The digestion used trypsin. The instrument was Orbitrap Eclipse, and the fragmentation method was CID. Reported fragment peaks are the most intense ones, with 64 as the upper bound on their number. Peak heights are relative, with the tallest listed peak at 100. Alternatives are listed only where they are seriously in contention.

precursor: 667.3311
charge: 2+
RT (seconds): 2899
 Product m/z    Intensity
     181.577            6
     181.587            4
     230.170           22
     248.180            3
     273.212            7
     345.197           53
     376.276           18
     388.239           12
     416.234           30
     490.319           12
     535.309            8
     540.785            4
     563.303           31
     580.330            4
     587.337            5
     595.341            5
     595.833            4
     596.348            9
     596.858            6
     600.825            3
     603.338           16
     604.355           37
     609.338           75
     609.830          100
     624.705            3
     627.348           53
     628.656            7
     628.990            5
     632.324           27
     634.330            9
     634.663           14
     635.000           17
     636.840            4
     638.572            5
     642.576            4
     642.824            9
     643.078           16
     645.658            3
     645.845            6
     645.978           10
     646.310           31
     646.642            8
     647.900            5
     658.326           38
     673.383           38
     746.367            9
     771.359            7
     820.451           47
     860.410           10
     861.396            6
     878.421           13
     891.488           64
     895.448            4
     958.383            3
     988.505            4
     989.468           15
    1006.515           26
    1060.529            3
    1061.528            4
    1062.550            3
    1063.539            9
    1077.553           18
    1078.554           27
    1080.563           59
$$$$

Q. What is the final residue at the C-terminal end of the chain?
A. Lysine, symbol K.

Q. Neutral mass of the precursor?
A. It is 1332.648 Da, since (m/z − 1.00728) × 2 gives that value.

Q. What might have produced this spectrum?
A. (+229.16)-DAFS(+79.97)NNK(+229.16), 99%

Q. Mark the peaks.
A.
- y(1), 376.276
- y(2), 490.319
- y(3), 604.355
- y(4), 771.359
- y(6), 989.468
- b(1), 345.197
- b(2), 416.234
- b(3), 563.303
- b(6), 958.383
- y(3)-NH3, 587.337
- y(4)-H3PO4, 673.383
- y(5)-H3PO4, 820.451
- y(6)-H3PO4, 891.488
- b(4)-H3PO4, 632.324
- b(5)-H3PO4, 746.367
- b(6)-H3PO4, 860.410
- a(2), 388.239
- a(3), 535.309
- prec-H2O(2+), 658.326
- whole tag, 230.170

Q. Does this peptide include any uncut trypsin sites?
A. The peptide contains none.